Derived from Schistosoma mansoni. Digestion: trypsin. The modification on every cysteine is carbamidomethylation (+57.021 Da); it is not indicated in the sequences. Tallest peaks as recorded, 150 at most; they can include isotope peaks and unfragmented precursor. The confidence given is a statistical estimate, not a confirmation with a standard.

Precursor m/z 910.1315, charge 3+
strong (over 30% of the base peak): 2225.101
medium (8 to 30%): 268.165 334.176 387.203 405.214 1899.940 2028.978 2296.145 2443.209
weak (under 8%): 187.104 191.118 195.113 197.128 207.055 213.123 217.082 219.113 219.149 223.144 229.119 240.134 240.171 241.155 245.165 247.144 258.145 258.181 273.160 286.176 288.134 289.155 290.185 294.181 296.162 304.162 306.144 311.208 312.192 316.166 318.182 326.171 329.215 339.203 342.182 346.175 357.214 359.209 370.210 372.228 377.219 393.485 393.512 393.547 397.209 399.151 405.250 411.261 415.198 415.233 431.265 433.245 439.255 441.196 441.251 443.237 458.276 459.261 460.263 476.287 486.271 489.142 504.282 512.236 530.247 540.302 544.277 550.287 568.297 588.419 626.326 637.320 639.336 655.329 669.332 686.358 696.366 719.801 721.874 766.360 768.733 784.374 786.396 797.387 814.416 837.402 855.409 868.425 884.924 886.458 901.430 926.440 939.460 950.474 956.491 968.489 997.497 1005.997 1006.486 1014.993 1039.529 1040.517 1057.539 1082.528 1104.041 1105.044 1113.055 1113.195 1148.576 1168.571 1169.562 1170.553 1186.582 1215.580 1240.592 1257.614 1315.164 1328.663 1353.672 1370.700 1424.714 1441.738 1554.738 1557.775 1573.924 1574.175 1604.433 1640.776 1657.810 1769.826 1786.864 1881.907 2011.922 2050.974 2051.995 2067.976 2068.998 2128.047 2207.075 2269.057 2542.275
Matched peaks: y2 +ER = 304.162, y3 +R = 460.263, y5 +PE = 686.358, y6 +Q = 814.416, y8 +AA = 956.491, y9 +T = 1057.539, y10 +E = 1186.582, y11 +A = 1257.614, y12 +L = 1370.700, y13 +A = 1441.738, y15 +SE = 1657.810, y16 +E = 1786.864, y17 +L = 1899.940, y17(2+) = 950.474, y18 +E = 2028.978, y18(2+) = 1014.993, y19 +V = 2128.047, y20 +P = 2225.101, y20(2+) = 1113.055, y21 +A = 2296.145, y21(2+) = 1148.576, y22 +F = 2443.209, y23 +V = 2542.275, y24(2+) +S = 1315.164, b3 +VSV = 286.176, b4 +F = 433.245, b5 +A = 504.282, y5-NH3 = 669.332, y6-NH3 = 797.387, y7-NH3 = 868.425, y8-NH3 = 939.460, y9-H2O = 1039.529, y9-NH3 = 1040.517, y10-H2O = 1168.571, y10-NH3 = 1169.562, y11-NH3 = 1240.592, y12-NH3 = 1353.672, y13-NH3 = 1424.714, y15-NH3 = 1640.776, y16-NH3 = 1769.826, y16-H2O(2+) = 884.924, y18-H2O(2+) = 1005.997, y18-NH3(2+) = 1006.486, y20-H2O = 2207.075, y20-H2O(2+) = 1104.041, b3-H2O = 268.165, b4-H2O = 415.233, b5-H2O = 486.271, a3 = 258.181, a4 = 405.250, a5 = 476.287, internal-FA-CO = 191.118, internal-PV = 197.128, internal-ES = 217.082, internal-FA = 219.113, internal-VF-CO = 219.149, internal-VE = 229.119, internal-VF = 247.144, internal-FAP = 316.166, internal-VFA = 318.182, internal-PVE = 326.171, internal-SVF = 334.176, internal-APVE = 397.209, internal-SVFA = 405.214, internal-PVEL = 439.255, internal-PVELE = 568.297, internal-PVELES = 655.329
Top hit: VSVFAPVELESEALAETAAQPERER (confident, 99%)
Modifications: none | Chemical formula: C118H190N32O42 | Precursor error: +0.4 ppm | Matched intensity: 81% | Measured neutral mass: 2727.373 Da